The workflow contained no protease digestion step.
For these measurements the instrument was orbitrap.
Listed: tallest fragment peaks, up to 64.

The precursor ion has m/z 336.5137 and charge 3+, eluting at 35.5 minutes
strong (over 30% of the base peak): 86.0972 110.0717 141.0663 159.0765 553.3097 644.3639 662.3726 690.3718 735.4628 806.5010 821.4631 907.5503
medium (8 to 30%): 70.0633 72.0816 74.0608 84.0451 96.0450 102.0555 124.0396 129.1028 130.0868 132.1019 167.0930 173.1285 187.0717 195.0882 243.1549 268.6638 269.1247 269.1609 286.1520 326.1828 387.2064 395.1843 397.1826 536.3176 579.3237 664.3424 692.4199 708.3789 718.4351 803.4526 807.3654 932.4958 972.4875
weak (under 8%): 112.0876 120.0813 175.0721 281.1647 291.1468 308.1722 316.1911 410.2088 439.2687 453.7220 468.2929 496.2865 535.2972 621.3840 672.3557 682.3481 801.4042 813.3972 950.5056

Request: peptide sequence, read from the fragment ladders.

Neutral mass 1006.519 Da (precursor m/z 336.5137, 3+).

y ladder, starting at 19.018 for water plus a proton, read from the C-terminus:
y1 132.1019: +113.0841 = L/I
y2 269.1609: +137.0590 = H
y3 326.1828: +57.0219 = G
y4 439.2687: +113.0859 = L/I
y5 536.3176: +97.0489 = P
y6 692.4199: +156.1023 = R
y7 821.4631: +129.0432 = E
y8 950.5056: +129.0425 = E
End of the y ladder to MH+: 57.02 = G

Here is the b series, read from the N-terminus and starting from a proton (1.007):
b 187.0717: +186.0644 = maybe W, or A + D, or E + G; order not shown
b 682.3481: +495.2764 = an unread stretch
End of the b ladder to MH+ - H2O: 307.17 = an unread stretch

Matched peptide: GEERPIGHL. Calculated mass: 1006.520 Da. These steps cannot tell L from I.

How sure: confident, 99%
Marked peaks: 110.0717 imm. H; 821.4631 y7; 159.0765 a2; 86.0972 imm. L/I; 102.0555 imm. E; 803.4526 y7-H2O; 84.0451 imm. E-H2O; 326.1828 y3; 187.0717 b2; 692.4199 y6; 70.0633 imm. P; 932.4958 y8-H2O; 269.1609 y2; 536.3176 y5; 664.3424 b6-H2O; 132.1019 y1; 268.6638 y5 2+; 950.5056 y8; 439.2687 y4; 682.3481 b6; 308.1722 y3-H2O; 496.2865 int(ERPI); 112.0876 imm. R-NH3